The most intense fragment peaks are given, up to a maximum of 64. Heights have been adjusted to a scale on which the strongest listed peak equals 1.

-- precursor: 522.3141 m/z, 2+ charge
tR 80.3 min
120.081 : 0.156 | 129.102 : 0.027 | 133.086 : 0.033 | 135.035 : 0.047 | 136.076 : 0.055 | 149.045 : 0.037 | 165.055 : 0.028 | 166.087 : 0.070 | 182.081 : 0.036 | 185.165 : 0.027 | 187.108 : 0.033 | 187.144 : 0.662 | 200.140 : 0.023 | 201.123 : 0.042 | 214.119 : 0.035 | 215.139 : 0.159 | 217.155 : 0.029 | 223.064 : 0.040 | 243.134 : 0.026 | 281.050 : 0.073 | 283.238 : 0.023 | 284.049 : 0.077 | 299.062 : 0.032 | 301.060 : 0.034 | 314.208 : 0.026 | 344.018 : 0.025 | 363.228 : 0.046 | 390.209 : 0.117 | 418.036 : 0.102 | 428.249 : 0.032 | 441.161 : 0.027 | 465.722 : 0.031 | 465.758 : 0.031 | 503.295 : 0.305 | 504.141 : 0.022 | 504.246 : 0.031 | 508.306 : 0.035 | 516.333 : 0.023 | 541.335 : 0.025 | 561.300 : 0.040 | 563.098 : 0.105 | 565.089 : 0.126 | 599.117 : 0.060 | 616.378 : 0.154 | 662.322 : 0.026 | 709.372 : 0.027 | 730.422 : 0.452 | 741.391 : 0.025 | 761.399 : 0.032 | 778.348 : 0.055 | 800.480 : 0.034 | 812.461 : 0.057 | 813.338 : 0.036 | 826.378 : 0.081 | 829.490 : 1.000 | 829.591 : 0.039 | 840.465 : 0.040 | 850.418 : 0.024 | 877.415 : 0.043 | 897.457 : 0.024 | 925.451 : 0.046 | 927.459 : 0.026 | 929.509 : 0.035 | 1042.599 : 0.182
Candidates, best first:
* TIVNILTNR (confidence 99%)
Monoisotopic mass: 1042.6135 Da | Mass error: +0.1 ppm | Matched intensity: 55% | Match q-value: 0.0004 | Organism: Homo sapiens | Measured neutral mass: 1042.614 Da
Identified fragments:
mz,ion
390.21,y(3)
503.30,y(4)
616.38,y(5)
730.42,y(6)
829.49,y(7)
215.14,b(2)
314.21,b(3)
428.25,b(4)
541.34,b(5)
812.46,y(7)-NH3
187.14,a(2)
214.12,internal VN

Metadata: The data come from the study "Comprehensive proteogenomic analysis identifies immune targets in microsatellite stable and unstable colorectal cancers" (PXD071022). This sample is of Homo sapiens origin. Conditions of this sample: material: primary tumor tissue (colon); clinical group: colorectal adenocarcinoma; extract: HLA class I peptides (W6/32 immunoprecipitation). Enzyme: none (no digestion step). Run on Orbitrap Ascend.